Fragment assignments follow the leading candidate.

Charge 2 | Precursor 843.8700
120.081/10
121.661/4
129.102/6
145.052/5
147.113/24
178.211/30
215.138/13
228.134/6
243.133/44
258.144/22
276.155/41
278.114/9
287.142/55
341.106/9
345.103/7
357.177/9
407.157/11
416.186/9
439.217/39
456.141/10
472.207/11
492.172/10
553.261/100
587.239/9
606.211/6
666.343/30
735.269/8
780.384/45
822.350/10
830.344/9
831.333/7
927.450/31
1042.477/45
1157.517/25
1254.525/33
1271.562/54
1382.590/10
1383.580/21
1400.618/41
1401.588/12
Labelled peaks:
147.113	y1 +K
276.155	y2 +E
439.217	y3 +Y
553.261	y4 +N
666.343	y5 +I
780.384	y6 +N
927.450	y7 +F
1042.477	y8 +D
1157.517	y9 +D
1271.562	y10 +N
1400.618	y11 +E
287.142	b2 +(ac)-MI
416.186	b3 +E
129.102	y1-H2O
258.144	y2-H2O
1254.525	y10-NH3
1382.590	y11-H2O
1383.580	y11-NH3
215.138	int IE-CO
228.134	int NI
243.133	int IE
278.114	int NY
345.103	int NDD
357.177	int IEN
407.157	int NYE
472.207	int IEND
492.172	int NDDF
120.081	immonium F
Top candidate: (ac)-MIENDDFNINYEK
ID confidence: 0.99
PTMs: acetylation on the N-terminus
Molecular formula: C73H107N17O27S
Mass error: +0.7 ppm
Explained intensity: 86%
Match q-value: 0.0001
Protein: Alpha N-terminal protein methyltransferase 1 (LOC113501555, A0A7E5WD14)
Residues: 1-13
Neutral mass: 1685.725 Da
Residues the ladder does not order: M1-I2

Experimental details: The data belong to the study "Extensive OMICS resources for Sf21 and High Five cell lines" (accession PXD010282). Organisms in this study: Spodoptera frugiperda and Trichoplusia ni. Recorded for this sample: strain: High Five; material: cells; extract: tryptic peptides, high pH reversed-phase prefractionated; method: MaxQuant Andromeda peak list, HCD FTMS. Protein digestion was performed with trypsin. The software merged each recognised isotope cluster into one peak at charge 1.